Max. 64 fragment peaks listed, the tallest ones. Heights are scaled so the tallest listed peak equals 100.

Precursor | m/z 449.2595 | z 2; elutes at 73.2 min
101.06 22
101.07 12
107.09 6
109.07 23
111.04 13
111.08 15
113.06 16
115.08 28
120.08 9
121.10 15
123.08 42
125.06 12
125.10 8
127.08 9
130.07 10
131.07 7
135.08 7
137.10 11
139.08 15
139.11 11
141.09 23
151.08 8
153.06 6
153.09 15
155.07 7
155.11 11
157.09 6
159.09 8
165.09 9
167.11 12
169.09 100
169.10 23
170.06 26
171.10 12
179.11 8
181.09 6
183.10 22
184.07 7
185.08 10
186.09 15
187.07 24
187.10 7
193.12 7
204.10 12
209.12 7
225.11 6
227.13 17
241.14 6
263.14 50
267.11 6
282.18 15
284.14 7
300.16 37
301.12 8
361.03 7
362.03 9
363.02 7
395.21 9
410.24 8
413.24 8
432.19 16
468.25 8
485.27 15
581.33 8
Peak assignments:
* 204.10 = y2 +QG
* 485.27 = y5 +PAL
* 187.07 = b2 +AD
* 300.16 = b3 +L
* 413.24 = b4 +L
* 581.33 = b6 +PA
* 186.09 = y2-H2O
* 468.25 = y5-NH3
* 101.07 = Imm-Q
Possible identities: {"ADLLPALQG": "high, 90%"}
Mods: none; Molecular formula: C40H68N10O13; Bonds covered: 5 of 8; Protein match: Glycerol-3-phosphate phosphatase (Pgp, Q8CHP8)

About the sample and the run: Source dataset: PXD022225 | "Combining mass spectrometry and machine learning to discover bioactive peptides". The sample was obtained from Mus musculus. Sample conditions: material: brain; strain: C57BL/KS; genotype: Lepr db/+; health: lean control; time: age 15 weeks. Which protease was used? None; the peptides were measured undigested. The fragmentation method was HCD.